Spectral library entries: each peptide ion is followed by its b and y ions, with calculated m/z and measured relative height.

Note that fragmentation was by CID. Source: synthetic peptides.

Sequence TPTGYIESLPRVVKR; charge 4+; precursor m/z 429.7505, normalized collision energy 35
(175.119 0.040) [y1]
(199.108 0.020) [b2]
(201.645 0.020) [y3++]
(252.173 0.070) [y6+++]
(289.868 0.010) [y7+++]
(300.155 0.020) [b3]
(303.214 0.060) [y2]
(318.878 0.060) [y8+++]
(329.230 0.020) [y5++]
(357.177 0.020) [b4]
(361.893 0.110) [y9+++]
(377.756 0.690) [y6++]
(399.587 0.150) [y10+++]
(402.282 0.030) [y3]
(434.298 0.030) [y7++]
(472.949 0.130) [y12+++]
(477.814 0.810) [y8++]
(501.351 0.040) [y4]
(506.631 0.040) [y13+++]
(514.628 0.060) [b14+++]
(520.240 0.720) [b5]
(542.335 1.000) [y9++]
(598.877 0.030) [y10++]
(633.324 0.280) [b6]
(762.367 0.040) [b7]
(849.399 0.050) [b8]

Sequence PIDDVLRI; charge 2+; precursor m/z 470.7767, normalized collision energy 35
(211.144 0.200) [b2]
(288.203 0.060) [y2]
(326.171 0.120) [b3]
(365.708 0.030) [y6++]
(401.287 0.150) [y3]
(405.229 0.390) [b7++]
(422.250 0.010) [y7++]
(441.198 0.110) [b4]
(500.355 0.140) [y4]
(540.266 0.040) [b5]
(615.382 0.150) [y5]
(653.350 0.020) [b6]
(730.409 1.000) [y6]
(809.452 0.030) [b7]
(843.493 0.100) [y7]

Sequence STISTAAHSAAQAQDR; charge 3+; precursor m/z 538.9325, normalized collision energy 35
(175.119 0.040) [y1]
(189.087 0.120) [b2]
(209.606 0.060) [y3++]
(245.124 0.040) [y4++]
(290.146 0.050) [y2]
(302.171 0.050) [b3]
(309.154 0.060) [y5++]
(344.672 0.070) [y6++]
(380.191 0.030) [y7++]
(385.196 0.040) [b8++]
(389.203 0.070) [b4]
(418.204 0.180) [y3]
(423.707 0.070) [y8++]
(428.712 0.030) [b9++]
(464.230 0.250) [b10++]
(489.242 0.620) [y4]
(490.251 0.360) [b5]
(492.236 0.120) [y9++]
(499.749 0.130) [b11++]
(527.755 0.280) [y10++]
(561.288 0.050) [b6]
(563.273 0.150) [y11++]
(563.778 0.340) [b12++]
(599.297 0.240) [b13++]
(613.797 0.420) [y12++]
(617.300 0.170) [y5]
(632.325 0.050) [b7]
(657.313 1.000) [y13++]
(663.326 0.100) [b14++]
(688.337 0.150) [y6]
(713.855 0.940) [y14++]
(720.839 0.050) [b15++]
(759.374 0.090) [y7]
(764.379 0.030) [y15++]
(769.384 0.050) [b8]
(846.406 0.040) [y8]
(927.453 0.060) [b10]
(998.490 0.030) [b11]

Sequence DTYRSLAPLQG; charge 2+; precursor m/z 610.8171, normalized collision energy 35
(204.098 0.040) [y2]
(414.235 0.700) [y4]
(452.730 0.020) [b8++]
(485.272 0.120) [y5]
(502.780 0.010) [y9++]
(509.272 0.040) [b9++]
(536.246 0.030) [b4]
(553.304 0.030) [y10++]
(573.301 0.490) [b10++]
(685.388 0.020) [y7]
(736.362 0.140) [b6]
(807.400 1.000) [b7]
(1017.536 0.070) [b9]

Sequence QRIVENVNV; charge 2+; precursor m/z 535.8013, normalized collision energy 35
(232.129 0.360) [y2]
(285.167 0.030) [b2]
(331.198 0.050) [y3]
(398.251 0.040) [b3]
(420.240 0.160) [b7++]
(445.241 0.060) [y4]
(471.772 0.020) [y8++]
(477.262 1.000) [b8++]
(497.319 0.190) [b4]
(574.283 0.070) [y5]
(626.362 0.120) [b5]
(673.352 0.020) [y6]
(740.405 0.140) [b6]
(786.436 0.030) [y7]
(839.473 0.860) [b7]
(953.516 0.050) [b8]

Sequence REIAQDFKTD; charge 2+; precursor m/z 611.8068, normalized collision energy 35
(235.092 0.070) [y2]
(286.151 0.020) [b2]
(363.187 0.070) [y3]
(377.174 0.040) [y6++]
(399.235 0.050) [b3]
(470.272 0.070) [b4]
(494.764 0.050) [b8++]
(510.256 0.360) [y4]
(545.288 0.680) [b9++]
(598.331 0.110) [b5]
(625.283 0.030) [y5]
(713.358 1.000) [b6]
(824.378 0.020) [y7]
(860.426 0.640) [b7]
(988.521 0.370) [b8]

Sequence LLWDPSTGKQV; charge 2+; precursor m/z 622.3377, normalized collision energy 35
(227.175 0.200) [b2]
(246.145 0.060) [y2]
(358.701 0.030) [y7++]
(374.240 0.040) [y3]
(413.255 0.120) [b3]
(431.261 0.070) [y4]
(509.254 0.710) [y9++]
(528.282 0.600) [b4]
(532.309 0.150) [y5]
(563.798 1.000) [b10++]
(565.796 0.060) [y10++]
(712.366 0.110) [b6]
(716.394 0.950) [y7]
(813.414 0.080) [b7]
(831.421 0.320) [y8]
(870.436 0.020) [b8]
(998.531 0.310) [b9]
(1017.500 0.500) [y9]
(1126.589 0.040) [b10]

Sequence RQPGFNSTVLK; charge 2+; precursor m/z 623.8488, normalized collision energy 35
(260.197 0.250) [y2]
(285.167 0.120) [b2]
(350.680 0.070) [b6++]
(359.265 0.070) [y3]
(394.196 0.020) [b7++]
(404.732 0.010) [y7++]
(439.241 0.030) [b4]
(444.720 0.050) [b8++]
(460.313 0.040) [y4]
(481.769 0.010) [y9++]
(494.254 0.110) [b9++]
(545.798 0.010) [y10++]
(547.345 0.050) [y5]
(550.796 0.100) [b10++]
(586.310 0.090) [b5]
(661.388 0.040) [y6]
(700.353 0.130) [b6]
(787.385 0.080) [b7]
(808.456 0.010) [y7]
(865.478 0.020) [y8]
(888.432 0.290) [b8]
(962.531 0.200) [y9]
(987.501 1.000) [b9]
(1090.589 0.060) [y10]
(1100.585 0.660) [b10]

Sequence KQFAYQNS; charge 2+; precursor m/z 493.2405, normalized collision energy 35
(220.093 0.250) [y2]
(257.161 0.080) [b2]
(348.151 0.310) [y3]
(383.698 0.100) [b6++]
(404.229 0.250) [b3]
(440.719 0.690) [b7++]
(475.266 1.000) [b4]
(511.215 0.310) [y4]
(582.252 0.140) [y5]
(638.330 0.660) [b5]
(729.320 0.160) [y6]
(766.388 0.680) [b6]
(880.431 0.130) [b7]

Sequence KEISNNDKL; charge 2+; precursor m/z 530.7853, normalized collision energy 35
(258.145 0.106) [b2]
(260.197 0.340) [y2]
(371.229 0.511) [b3]
(375.224 0.064) [y3]
(458.261 0.106) [b4]
(465.238 0.234) [b8++]
(466.738 0.043) [y8++]
(489.267 0.064) [y4]
(572.304 0.043) [b5]
(603.310 0.085) [y5]
(686.347 0.106) [b6]
(690.342 0.447) [y6]
(801.374 1.000) [b7]
(803.426 0.702) [y7]
(929.469 0.213) [b8]
(932.468 0.787) [y8]

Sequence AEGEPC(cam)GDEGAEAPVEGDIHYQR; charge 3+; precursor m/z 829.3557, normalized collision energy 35
(258.108 0.010) [b3]
(358.696 0.030) [y5++]
(387.151 0.050) [b4]
(466.241 0.030) [y3]
(558.775 0.010) [y9++]
(603.300 0.030) [y4]
(607.302 0.120) [y10++]
(642.820 0.040) [y11++]
(644.234 0.020) [b6]
(701.256 0.190) [b7]
(707.341 0.040) [y12++]
(716.384 0.030) [y5]
(742.860 0.020) [y13++]
(771.371 0.050) [y14++]
(816.283 0.020) [b8]
(835.892 0.020) [y15++]
(888.432 0.040) [y7]
(893.406 0.020) [y16++]
(921.916 0.040) [y17++]
(945.325 0.020) [b9]
(1001.932 0.040) [y18++]
(1002.347 0.020) [b10]
(1010.913 0.010) [b20++]
(1017.475 0.030) [y8]
(1050.458 1.000) [y19++]
(1073.384 0.020) [b11]
(1143.490 0.060) [y21++]
(1202.427 0.020) [b12]
(1213.596 0.040) [y10]
(1273.464 0.030) [b13]